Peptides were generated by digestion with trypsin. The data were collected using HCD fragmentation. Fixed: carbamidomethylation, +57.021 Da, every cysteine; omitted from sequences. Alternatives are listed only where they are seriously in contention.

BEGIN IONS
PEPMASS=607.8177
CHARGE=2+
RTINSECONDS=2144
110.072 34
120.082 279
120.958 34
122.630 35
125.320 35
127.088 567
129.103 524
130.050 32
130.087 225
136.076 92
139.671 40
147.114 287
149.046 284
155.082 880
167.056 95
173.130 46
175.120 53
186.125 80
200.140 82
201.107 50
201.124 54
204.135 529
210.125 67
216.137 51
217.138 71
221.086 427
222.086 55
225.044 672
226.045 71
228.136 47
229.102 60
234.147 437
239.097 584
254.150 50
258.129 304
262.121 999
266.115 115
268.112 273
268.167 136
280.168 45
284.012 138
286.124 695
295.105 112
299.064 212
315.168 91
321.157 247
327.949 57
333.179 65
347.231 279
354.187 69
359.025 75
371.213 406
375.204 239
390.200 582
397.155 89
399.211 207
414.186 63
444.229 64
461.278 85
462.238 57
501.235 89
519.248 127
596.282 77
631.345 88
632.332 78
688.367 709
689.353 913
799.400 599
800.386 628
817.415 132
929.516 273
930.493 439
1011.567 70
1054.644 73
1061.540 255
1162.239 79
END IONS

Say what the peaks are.
  147.11 y1+
  204.14 y2+
  333.18 y3+
  390.20 y4+
  631.35 y6+
  688.37 y7+
  929.52 y9+
  155.08 b2+
  286.12 b3+
  399.21 b4+
  129.10 y1-H2O+
  130.09 y1-NH3+
  186.13 y2-H2O+
  315.17 y3-H2O+
  501.24 y5-NH3+
  799.40 y8-NH3+
  268.11 b3-H2O+
  127.09 a2+
  258.13 a3+
  371.21 a4+

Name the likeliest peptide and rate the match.
GPMLQGLQGEGK - confident, 99%

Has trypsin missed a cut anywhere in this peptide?
No.